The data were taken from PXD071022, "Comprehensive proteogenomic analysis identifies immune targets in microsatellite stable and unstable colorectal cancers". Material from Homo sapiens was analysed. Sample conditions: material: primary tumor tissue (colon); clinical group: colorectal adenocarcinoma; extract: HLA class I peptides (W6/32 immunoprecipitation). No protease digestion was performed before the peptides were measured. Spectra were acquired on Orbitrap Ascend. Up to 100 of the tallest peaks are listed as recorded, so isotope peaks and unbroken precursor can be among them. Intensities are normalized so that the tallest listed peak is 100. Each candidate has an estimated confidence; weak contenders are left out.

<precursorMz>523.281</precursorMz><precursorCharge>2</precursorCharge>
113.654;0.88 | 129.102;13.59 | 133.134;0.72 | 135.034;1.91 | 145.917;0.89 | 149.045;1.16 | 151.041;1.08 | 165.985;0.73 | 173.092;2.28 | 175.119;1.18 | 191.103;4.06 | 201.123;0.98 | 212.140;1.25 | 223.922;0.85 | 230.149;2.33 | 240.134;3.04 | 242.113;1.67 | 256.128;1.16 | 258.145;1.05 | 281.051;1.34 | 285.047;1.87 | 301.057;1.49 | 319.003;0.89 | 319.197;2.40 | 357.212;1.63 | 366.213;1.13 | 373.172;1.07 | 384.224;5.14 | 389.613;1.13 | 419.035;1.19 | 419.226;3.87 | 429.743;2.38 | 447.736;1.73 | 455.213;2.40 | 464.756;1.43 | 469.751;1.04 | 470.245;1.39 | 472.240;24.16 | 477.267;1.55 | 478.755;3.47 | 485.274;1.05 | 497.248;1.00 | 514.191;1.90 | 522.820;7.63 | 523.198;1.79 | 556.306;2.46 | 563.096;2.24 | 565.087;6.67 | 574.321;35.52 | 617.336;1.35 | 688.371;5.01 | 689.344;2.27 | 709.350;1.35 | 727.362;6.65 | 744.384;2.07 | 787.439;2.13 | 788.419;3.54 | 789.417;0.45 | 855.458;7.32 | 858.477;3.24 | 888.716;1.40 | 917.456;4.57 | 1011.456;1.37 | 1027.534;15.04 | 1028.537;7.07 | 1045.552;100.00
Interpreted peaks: 191.103: y2+ +TA; 319.197: y3+ +K; 477.267: y5+ +GT; 574.321: y6+ +P; 689.344: y7+ +D; 788.419: y8+ +V; 917.456: y9+ +E; 258.145: b2+ +KE; 357.212: b3+ +V; 472.240: b4+ +D; 727.362: b7+ +PGT; 855.458: b8+ +K; 478.755: b9++ +T; 173.092: y2-H2O+; 556.306: y6-H2O+; 240.134: b2-H2O+; 455.213: b4-NH3+; 709.350: b7-H2O+; 419.226: b8-H2O++; 469.751: b9-H2O++; 470.245: b9-NH3++; 230.149: a2+; 1045.552: parent+; 256.128: int PGT; 384.224: int PGTK; 485.274: int PGTKT; 789.417: y8+ iso1
Rank 1: KEVDPGTKTA, 0.99
Modifications: none; Molecular formula: C44H76N12O17; Calculated monoisotopic mass: 1044.5451 Da; Backbone bonds with an ion: 8 of 9; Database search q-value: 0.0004; Protein: LIM domain-containing protein 2 (LIMD2, Q9BT23); Location: 118-127; Species: Homo sapiens; Neutral mass: 1044.547 Da; Stretches of unproven order: G6-T7